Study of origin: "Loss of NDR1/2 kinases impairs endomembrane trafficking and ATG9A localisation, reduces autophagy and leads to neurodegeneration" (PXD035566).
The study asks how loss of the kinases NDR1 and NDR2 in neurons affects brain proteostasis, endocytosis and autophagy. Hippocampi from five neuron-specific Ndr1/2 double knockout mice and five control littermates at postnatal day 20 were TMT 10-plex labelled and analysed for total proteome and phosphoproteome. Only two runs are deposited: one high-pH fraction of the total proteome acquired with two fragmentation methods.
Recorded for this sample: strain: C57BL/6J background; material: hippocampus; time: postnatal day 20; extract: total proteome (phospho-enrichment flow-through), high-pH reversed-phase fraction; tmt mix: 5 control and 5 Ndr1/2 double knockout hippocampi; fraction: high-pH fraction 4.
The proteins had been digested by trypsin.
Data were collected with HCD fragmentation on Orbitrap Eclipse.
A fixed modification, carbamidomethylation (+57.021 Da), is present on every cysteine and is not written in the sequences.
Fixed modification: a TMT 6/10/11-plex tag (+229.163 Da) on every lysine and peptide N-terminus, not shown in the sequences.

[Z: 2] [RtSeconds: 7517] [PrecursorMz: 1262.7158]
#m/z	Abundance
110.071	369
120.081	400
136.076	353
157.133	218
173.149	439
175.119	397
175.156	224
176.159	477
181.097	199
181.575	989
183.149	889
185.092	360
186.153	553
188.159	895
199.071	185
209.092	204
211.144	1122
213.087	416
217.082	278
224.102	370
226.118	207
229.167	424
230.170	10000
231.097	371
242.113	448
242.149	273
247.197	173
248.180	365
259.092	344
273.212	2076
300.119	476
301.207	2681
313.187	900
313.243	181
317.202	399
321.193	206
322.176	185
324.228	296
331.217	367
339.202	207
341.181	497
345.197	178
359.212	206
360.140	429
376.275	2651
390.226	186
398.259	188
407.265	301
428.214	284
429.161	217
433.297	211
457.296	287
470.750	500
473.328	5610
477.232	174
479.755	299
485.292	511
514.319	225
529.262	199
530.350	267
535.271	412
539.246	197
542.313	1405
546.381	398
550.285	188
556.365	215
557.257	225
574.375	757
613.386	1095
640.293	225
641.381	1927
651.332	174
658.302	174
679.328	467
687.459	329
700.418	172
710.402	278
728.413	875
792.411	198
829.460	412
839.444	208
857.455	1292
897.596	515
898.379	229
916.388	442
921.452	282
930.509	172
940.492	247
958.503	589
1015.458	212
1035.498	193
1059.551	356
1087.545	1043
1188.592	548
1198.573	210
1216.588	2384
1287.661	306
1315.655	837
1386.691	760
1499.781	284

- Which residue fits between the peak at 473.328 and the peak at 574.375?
  Measured gap 101.047 versus residue mass 101.048: a match to threonine (T).

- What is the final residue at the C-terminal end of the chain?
  Lysine (K).

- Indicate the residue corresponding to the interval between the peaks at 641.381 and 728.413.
  The gap equals 87.032 and corresponds to serine (S), which has a residue mass of 87.032.

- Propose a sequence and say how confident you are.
  1. APSGVSETEEVALQPLLTPK 0.99

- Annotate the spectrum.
  int. PL-28 at 183.149, int. PS at 185.092, int. SE-18 at 199.071, int. PL at 211.144, int. ET-18 at 213.087, int. SE at 217.082, int. PSG-18 at 224.102, int. QP at 226.118, tag ion at 230.170, int. ET at 231.097, int. PSG at 242.113, int. LQ at 242.149, int. EE at 259.092, a1 at 273.212, b1 at 301.207, int. ALQ at 313.187, int. PLL at 324.228, int. LQP at 339.202, int. PSGV at 341.181, int. ETE at 360.140, y1 at 376.275, b2 at 398.259, int. PSGVS at 428.214, a3 at 457.296, y2 at 473.328, b3 at 485.292, a4 at 514.319, b4 at 542.313, y3-18 at 556.365, int. PSGVSE at 557.257, y3 at 574.375, a5 at 613.386, b5 at 641.381, y4 at 687.459, a6 at 700.418, b6-18 at 710.402, b6 at 728.413, a7 at 829.460, b7-18 at 839.444, b7 at 857.455, y6 at 897.596, a8 at 930.509, b8-18 at 940.492, b8 at 958.503, a9 at 1059.551, b9 at 1087.545, a10 at 1188.592, b10-18 at 1198.573, b10 at 1216.588, a11 at 1287.661, b11 at 1315.655, b12 at 1386.691, b13 at 1499.781
Apparently also in the isolation window: SCTTLENYNFELYDGLK, charge 2, m/z 1263.13; its peaks: b2 at 477.232, y3 at 546.381, b4 at 679.328, b5 at 792.411, b6 at 921.452, b7 at 1035.498